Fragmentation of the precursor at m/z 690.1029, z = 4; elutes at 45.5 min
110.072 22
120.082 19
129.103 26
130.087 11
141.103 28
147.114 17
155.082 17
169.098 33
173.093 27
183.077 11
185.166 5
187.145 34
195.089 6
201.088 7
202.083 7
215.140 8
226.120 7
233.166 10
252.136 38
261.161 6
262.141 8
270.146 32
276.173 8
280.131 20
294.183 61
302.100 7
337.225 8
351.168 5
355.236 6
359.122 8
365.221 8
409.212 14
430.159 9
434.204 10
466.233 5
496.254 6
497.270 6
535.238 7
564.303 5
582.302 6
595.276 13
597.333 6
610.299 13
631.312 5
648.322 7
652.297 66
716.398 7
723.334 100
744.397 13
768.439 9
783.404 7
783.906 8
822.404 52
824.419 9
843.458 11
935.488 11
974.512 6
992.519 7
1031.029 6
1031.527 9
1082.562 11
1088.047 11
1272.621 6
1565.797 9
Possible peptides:
* EAPATINSASLHPEKEFLVAGGEDFK (near certain, 99%)
Modifications: none
Mass error: +6.1 ppm
Matched intensity: 76%
From protein: Serine-threonine kinase receptor-associated protein (STRAP, Q9Y3F4)
Location: 221-246
Precursor neutral mass: 2756.382 Da
Marked peaks:
110.072	imm H
120.082	imm F
129.103	y1-18
130.087	y1-17
141.103	internal AP-28
147.114	y1
169.098	internal AP
173.093	a2
183.077	b2-18
187.145	internal TI-28
201.088	b2
202.083	internal NS
215.140	internal TI
233.166	internal FL-28
261.161	internal FL
270.146	a3
276.173	y2-18
280.131	b3-18
294.183	y2
302.100	internal GED
351.168	b4-18
359.122	internal GGED
409.212	y3
595.276	y5
631.312	internal PEKEF
652.297	y6
723.334	y7
744.397	internal PEKEFL
783.404	y14^2+
783.906	y14^2+ M+1
822.404	y8
935.488	y9
1031.029	y19^2+
1031.527	y19^2+ M+1
1082.562	y10
1088.047	y20^2+
1272.621	b13-17
1565.797	y14

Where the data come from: organism=Homo sapiens. Fragmentation by HCD.